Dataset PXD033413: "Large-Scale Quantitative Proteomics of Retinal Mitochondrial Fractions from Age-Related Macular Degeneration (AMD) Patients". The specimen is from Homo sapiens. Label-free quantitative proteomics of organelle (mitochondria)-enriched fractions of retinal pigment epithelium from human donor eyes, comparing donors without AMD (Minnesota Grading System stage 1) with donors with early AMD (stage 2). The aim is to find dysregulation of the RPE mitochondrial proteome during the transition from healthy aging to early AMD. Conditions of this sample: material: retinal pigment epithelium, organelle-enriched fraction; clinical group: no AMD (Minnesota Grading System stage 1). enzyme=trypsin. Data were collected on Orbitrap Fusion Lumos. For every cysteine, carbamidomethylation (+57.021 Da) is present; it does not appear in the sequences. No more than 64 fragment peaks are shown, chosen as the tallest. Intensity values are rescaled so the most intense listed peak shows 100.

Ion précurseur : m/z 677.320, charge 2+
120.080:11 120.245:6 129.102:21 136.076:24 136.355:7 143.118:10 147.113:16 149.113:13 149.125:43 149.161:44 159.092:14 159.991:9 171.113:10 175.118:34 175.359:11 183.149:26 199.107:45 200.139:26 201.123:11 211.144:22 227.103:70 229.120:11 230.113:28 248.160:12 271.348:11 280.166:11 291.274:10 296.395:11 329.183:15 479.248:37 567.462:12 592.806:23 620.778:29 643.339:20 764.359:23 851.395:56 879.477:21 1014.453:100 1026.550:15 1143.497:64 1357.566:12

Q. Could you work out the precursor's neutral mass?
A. 1352.625 Da, found by subtracting 1.00728 from the m/z and multiplying the difference by 2.

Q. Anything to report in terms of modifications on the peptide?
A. No reportable modification.

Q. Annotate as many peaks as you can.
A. 136.076: imm. Y; 175.118: y1; 183.149: a2; 211.144: b2; 620.778: y10²⁺; 764.359: y6; 851.395: y7; 1014.453: y8; 1143.497: y9

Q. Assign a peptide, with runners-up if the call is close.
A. LPEYSSEEIMR - near certain

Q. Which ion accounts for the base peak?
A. You are looking at y8 at m/z 1014.453, which corresponds to the last 8 residues (YSSEEIMR), charge 1+.